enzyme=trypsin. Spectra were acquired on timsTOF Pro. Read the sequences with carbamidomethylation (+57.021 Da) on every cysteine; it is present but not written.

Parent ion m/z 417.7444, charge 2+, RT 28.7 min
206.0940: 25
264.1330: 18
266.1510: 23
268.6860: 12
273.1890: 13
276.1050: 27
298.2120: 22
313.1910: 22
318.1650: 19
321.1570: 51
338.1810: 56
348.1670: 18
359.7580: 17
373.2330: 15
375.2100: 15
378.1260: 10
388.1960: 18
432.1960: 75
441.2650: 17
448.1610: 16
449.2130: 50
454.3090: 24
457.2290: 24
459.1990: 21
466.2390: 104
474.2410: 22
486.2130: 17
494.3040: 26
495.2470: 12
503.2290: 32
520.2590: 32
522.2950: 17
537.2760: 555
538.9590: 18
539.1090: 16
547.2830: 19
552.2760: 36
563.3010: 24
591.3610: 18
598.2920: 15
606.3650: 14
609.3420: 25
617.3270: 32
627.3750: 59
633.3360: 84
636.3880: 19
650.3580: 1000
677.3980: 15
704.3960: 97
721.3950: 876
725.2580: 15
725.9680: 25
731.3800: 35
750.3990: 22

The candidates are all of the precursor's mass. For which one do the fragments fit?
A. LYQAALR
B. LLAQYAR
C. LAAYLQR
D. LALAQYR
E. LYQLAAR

D, peptide LALAQYR.

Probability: 99%
Ions assigned: y2 = 338.1810, y3 = 466.2390, y4 = 537.2760, y5 = 650.3580, y6 = 721.3950, b3 = 298.2120, y2-NH3 = 321.1570, y3-NH3 = 449.2130, y5-NH3 = 633.3360